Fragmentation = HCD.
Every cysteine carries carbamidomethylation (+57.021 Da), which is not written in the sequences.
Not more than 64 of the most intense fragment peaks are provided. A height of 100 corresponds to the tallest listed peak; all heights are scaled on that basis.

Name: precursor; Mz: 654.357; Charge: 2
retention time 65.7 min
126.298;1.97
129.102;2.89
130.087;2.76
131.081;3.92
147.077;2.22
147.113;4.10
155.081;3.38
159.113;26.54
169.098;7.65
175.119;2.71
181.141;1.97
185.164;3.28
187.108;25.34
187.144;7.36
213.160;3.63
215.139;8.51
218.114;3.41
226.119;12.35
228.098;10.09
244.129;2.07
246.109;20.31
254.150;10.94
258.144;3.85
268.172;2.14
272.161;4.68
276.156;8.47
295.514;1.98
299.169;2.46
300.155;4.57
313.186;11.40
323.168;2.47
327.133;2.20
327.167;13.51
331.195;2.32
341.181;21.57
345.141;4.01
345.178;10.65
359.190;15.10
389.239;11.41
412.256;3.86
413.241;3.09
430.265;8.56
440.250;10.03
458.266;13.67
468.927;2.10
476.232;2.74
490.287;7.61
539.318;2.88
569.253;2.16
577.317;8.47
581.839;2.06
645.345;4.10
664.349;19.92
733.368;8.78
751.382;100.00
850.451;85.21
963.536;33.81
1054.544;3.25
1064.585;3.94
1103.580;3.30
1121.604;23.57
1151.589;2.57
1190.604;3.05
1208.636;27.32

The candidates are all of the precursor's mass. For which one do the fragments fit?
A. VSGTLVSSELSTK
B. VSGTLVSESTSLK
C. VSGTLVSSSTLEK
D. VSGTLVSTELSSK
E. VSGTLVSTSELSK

VSGTLVSSSTLEK, choice C.

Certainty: secure, 99%
Fragment assignments: 751.38 is y7 | 850.45 is y8 | 963.54 is y9 | 1208.64 is y12 | 159.11 is a2 | 187.11 is b2 | 1121.60 is y11 | 246.11 is internal-SGT | 664.35 is y6 | 359.19 is internal-SGTL | 458.27 is b5 | 327.17 is b4-H2O | 226.12 is b3-H2O | 389.24 is y3 | 254.15 is internal-GTL-H2O | 345.18 is b4 | 228.10 is internal-SGT-H2O | 440.25 is b5-H2O | 733.37 is y7-H2O | 430.27 is a5 | 215.14 is internal-TL | 276.16 is y2 | 577.32 is y5 | 169.10 is b2-H2O | 490.29 is y4 | 187.14 is internal-TL-CO | 272.16 is internal-GTL | 147.11 is y1 | 645.35 is precursor-H2O^2 | 1064.59 is y10 | 258.14 is y2-H2O | 213.16 is internal-LV | 185.16 is internal-LV-CO | 129.10 is y1-H2O | 539.32 is b6-H2O | 130.09 is y1-NH3 | 244.13 is b3